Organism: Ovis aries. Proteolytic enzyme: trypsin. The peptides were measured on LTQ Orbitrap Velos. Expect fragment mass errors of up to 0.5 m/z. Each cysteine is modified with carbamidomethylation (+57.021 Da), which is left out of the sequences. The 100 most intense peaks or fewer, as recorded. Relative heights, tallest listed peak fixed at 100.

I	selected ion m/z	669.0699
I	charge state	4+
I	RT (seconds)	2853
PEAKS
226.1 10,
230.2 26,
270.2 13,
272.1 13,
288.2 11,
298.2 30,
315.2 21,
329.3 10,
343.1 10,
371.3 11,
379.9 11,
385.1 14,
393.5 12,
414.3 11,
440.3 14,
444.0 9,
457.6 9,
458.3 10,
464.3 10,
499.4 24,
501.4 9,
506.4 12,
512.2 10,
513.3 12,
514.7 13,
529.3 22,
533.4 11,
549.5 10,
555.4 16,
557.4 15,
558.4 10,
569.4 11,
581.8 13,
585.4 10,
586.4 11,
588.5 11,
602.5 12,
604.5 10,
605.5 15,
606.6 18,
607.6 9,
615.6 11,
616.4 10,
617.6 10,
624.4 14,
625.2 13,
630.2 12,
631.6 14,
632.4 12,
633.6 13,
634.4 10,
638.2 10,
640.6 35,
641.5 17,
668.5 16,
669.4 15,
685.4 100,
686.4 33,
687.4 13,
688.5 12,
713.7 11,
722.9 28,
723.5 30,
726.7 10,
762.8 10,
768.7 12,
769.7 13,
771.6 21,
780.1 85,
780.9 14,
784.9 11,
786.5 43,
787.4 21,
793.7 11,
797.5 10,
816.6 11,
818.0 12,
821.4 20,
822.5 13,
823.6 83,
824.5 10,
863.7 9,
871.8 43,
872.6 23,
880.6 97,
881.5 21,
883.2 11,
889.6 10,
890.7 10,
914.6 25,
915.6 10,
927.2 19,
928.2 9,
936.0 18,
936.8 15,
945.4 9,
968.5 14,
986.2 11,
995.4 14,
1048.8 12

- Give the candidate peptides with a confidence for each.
  * WKVDGVTQNSNFQNSFTDQDSKK (99%)

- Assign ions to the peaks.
  685.4 b6
880.6 y15 2+
780.1 y13 2+
823.6 y14 2+
786.5 b7
640.6 y11-H2O 2+
686.4 b6 isotope
298.2 b2-NH3
722.9 y12 2+
914.6 b8
529.3 b4
787.4 b7 isotope
315.2 b2
821.4 y7
968.5 y8
822.5 y7 isotope
414.3 b3
615.6 b11 2+
586.4 b5
915.6 b8 isotope